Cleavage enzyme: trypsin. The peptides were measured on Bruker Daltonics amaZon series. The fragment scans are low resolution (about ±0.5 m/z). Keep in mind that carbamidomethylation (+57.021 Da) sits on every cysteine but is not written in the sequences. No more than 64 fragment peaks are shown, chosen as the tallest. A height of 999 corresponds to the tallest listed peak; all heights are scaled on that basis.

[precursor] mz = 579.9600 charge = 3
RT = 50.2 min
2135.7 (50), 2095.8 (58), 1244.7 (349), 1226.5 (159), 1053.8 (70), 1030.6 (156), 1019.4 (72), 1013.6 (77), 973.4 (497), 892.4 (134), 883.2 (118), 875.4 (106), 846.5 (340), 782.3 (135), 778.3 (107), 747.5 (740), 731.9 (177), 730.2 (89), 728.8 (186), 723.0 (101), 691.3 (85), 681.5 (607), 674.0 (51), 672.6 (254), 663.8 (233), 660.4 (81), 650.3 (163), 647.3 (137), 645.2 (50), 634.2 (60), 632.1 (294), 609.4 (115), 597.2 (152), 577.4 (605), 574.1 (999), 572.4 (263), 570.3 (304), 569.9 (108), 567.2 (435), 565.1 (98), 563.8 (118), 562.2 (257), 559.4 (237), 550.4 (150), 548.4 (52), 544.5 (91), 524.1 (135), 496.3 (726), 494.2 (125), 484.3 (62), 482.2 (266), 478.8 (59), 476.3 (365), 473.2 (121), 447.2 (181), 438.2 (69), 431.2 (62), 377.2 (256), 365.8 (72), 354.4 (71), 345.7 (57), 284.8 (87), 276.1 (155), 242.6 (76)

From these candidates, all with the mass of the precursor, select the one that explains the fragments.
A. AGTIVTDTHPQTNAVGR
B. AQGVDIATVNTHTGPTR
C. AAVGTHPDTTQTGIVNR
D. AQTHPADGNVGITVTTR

Option D, AQTHPADGNVGITVTTR.

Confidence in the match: 99%
Ions assigned: y2 (276.1), y3 (377.2), y4 (476.3), y5 (577.4), y6++ (345.7), y7 (747.5), y8 (846.5), y11++ (567.2), b4 (438.2), b8 (778.3), b9 (892.4), b9++ (447.2), b10++ (496.3), b13++ (632.1), b14++ (681.5), b15++ (731.9), b16++ (782.3), y5-H2O (559.4), b9-NH3 (875.4), b10-H2O (973.4), b11-H2O (1030.6), b12-H2O++ (572.4), b13-H2O (1244.7), b15-H2O++ (723.0), b14-H2O++ or y6-H2O (672.6), precursor-H2O+++ (574.1)